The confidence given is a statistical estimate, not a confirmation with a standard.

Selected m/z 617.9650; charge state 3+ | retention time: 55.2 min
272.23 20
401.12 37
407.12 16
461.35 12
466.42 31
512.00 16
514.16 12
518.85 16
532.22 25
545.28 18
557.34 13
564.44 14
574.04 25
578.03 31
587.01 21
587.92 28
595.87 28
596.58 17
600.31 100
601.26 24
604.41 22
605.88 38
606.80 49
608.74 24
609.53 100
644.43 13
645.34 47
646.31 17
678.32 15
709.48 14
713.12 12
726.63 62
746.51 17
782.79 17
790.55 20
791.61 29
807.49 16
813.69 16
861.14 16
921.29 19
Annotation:
272.23 y2+
401.12 y3+
564.44 y4+
678.32 y5+
807.49 y6+
921.29 y7+
461.35 y7++
604.41 y10++
532.22 b4+
645.34 b5+
746.51 b6+
466.42 b8++
587.92 b10++
726.63 b12++
514.16 b4-H2O+ or b9-H2O++
646.31 b5+ isotope
Likeliest peptide: [Formyl]-FEKVITNANENYEPR
P(correct): 60%
Other possibilities: FEK[Formyl]VITNANENYEPR (confidence 25%)
The doubt is over which residue is modified.

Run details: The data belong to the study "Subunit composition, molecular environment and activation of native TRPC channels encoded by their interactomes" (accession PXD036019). Species in the dataset: Mus musculus and Rattus norvegicus. Sample conditions: material: brain plasma membrane-enriched fraction; genotype: wild type; extract: solubilised in ComplexioLyte CL-91. The protease here was trypsin. The peptide ions were fragmented by CID. The fragment scans are low resolution (about ±0.5 m/z).